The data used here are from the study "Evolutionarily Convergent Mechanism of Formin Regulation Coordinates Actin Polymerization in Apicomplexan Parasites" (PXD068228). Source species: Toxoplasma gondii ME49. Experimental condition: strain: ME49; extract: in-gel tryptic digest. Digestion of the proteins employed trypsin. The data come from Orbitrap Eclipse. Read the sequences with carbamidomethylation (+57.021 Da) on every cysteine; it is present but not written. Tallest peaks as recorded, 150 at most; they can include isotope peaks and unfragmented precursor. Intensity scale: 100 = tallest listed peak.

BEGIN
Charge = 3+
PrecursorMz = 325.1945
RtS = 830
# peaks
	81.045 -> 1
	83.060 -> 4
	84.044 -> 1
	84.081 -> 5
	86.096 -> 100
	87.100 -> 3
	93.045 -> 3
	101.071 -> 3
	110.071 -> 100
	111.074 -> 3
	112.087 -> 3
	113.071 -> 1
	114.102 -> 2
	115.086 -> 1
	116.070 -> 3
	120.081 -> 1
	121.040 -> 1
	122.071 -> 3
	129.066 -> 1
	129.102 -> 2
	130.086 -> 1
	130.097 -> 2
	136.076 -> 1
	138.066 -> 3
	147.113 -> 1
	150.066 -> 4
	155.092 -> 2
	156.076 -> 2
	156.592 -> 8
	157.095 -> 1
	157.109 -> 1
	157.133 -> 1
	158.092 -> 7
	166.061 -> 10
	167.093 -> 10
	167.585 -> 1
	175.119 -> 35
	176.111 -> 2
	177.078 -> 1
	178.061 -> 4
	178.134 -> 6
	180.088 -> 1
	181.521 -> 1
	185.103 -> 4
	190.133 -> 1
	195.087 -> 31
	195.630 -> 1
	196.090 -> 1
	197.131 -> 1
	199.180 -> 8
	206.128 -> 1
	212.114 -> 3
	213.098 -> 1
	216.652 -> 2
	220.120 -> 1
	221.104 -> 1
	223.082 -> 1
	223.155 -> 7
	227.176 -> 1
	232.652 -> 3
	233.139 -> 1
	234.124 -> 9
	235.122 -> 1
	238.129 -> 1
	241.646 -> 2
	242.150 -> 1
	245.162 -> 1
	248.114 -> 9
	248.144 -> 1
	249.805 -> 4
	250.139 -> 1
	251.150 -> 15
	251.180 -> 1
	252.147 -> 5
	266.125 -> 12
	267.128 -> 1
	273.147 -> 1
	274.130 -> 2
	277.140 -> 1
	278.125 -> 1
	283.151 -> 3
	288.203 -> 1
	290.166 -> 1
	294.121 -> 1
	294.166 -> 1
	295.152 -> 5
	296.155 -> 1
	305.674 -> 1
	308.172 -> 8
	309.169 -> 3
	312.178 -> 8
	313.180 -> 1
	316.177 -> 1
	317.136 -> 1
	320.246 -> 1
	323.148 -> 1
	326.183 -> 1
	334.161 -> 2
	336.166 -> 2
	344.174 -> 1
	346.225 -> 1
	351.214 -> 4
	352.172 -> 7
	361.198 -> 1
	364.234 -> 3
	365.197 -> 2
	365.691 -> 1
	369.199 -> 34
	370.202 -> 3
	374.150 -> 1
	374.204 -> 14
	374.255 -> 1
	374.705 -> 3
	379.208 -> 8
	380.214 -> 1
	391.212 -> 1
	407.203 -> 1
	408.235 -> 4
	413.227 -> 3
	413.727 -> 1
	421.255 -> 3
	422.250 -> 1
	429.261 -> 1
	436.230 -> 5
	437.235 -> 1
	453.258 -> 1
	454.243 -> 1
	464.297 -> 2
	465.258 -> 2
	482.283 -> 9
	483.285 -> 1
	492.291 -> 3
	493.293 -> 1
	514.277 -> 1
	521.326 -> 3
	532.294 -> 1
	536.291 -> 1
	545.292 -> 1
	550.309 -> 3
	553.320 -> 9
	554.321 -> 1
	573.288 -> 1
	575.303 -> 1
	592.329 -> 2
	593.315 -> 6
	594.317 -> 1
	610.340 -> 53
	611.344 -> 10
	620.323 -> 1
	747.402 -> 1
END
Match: ILHGAIGHR
Assignment confidence: 99%
Modified residues: none; Monoisotopic mass: 972.5617 Da; Precursor mass error: -0.1 ppm; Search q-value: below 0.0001; From protein: Eukaryotic initiation factor-3 subunit 10, putative (TGME49_201680, S8GP08); Position in protein: 29-37; Taxon: Toxoplasma gondii; Order taken from the database: none
Ions assigned:
ion	m/z
imm. L/I	86.096
imm. L/I isotope	87.100
internal GA-CO	101.071
imm. H	110.071
imm. H isotope	111.074
imm. R-NH3	112.087
internal GA	129.066
y2++	156.592
y2++ isotope	157.095
y1-H2O+	157.109
y1-NH3+	158.092
internal HG-CO	167.093
y1+	175.119
y3++	185.103
internal HG	195.087
internal HG isotope	196.090
a2+	199.180
internal LH-CO	223.155
b2+	227.176
y4++	241.646
internal GAI	242.150
y7+++	249.805
y7+++ isotope	250.139
internal LH	251.150
internal HGA	266.125
internal HGA isotope	267.128
y2-H2O+	294.166
y2-NH3+	295.152
y2-NH3+ isotope	296.155
y6++	305.674
internal LHG	308.172
y2+	312.178
y2+ isotope	313.180
b3-H2O+	346.225
y3-NH3+	352.172
b3+	364.234
y7-NH3++	365.691
y3+	369.199
y3+ isotope	370.202
y7++	374.204
y7++ isotope	374.705
internal LHGA	379.208
internal LHGA isotope	380.214
b4+	421.255
a5+	464.297
y4-NH3+	465.258
y4+	482.283
y4+ isotope	483.285
b5+	492.291
b5+ isotope	493.293
y5-NH3+	536.291
y5+	553.320
y5+ isotope	554.321
y6-NH3+	593.315
y6-NH3+ isotope	594.317
y6+	610.340
y6+ isotope	611.344
y7+	747.402